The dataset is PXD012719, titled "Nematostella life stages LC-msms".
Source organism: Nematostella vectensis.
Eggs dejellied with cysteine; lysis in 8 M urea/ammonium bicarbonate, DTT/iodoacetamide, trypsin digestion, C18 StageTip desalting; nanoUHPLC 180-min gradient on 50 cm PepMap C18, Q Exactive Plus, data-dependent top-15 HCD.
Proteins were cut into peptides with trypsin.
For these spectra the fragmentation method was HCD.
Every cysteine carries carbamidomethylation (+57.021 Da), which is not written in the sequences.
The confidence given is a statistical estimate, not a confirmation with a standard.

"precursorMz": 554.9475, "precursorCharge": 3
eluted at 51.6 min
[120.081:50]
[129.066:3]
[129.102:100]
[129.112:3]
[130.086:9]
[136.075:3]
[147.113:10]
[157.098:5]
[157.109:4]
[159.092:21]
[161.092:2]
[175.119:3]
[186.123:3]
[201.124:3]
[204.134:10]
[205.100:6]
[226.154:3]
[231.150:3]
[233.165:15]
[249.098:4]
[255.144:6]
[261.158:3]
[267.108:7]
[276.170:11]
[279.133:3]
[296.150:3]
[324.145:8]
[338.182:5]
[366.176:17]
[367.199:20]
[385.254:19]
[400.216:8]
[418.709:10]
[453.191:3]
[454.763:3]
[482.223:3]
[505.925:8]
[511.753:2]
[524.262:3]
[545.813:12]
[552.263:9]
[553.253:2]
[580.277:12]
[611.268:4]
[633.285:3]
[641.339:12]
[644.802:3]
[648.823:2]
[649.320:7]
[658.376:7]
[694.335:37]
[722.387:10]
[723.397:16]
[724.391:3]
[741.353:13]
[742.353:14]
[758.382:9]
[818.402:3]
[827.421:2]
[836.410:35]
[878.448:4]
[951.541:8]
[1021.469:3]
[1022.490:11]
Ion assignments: {"y1 +K": 147.113, "y2 +G": 204.134, "y3 +Y": 367.199, "y4 +D": 482.223, "y5 +E": 611.268, "y7 +PK": 836.410, "y7 2+": 418.709, "y8 +W": 1022.490, "y8 2+": 511.753, "y9 2+ +H": 580.277, "y10 2+ +E": 644.802, "y11 2+ +V": 694.335, "y12 2+ +K": 758.382, "y12 3+": 505.925, "b2 +FK": 276.170, "b5 +VEH": 641.339, "b6 +W": 827.421, "b10 2+": 648.823, "y1-H2O": 129.102, "y1-NH3": 130.086, "y2-H2O": 186.123, "y7-H2O": 818.402, "internal PK": 226.154, "internal EH-H2O": 249.098, "internal EH": 267.108, "internal HW-CO": 296.150, "internal HW": 324.145, "internal VEH": 366.176, "internal EHW": 453.191, "internal PKEDY": 633.285, "immonium F": 120.081, "immonium Y": 136.075, "immonium W": 159.092}
Peptide call: FKVEHWPKEDYGK
Estimated confidence: near certain, 99%
Next best: -
PTMs: none; Protein's organism: Nematostella vectensis; Residues whose order the peaks leave open: P7-K8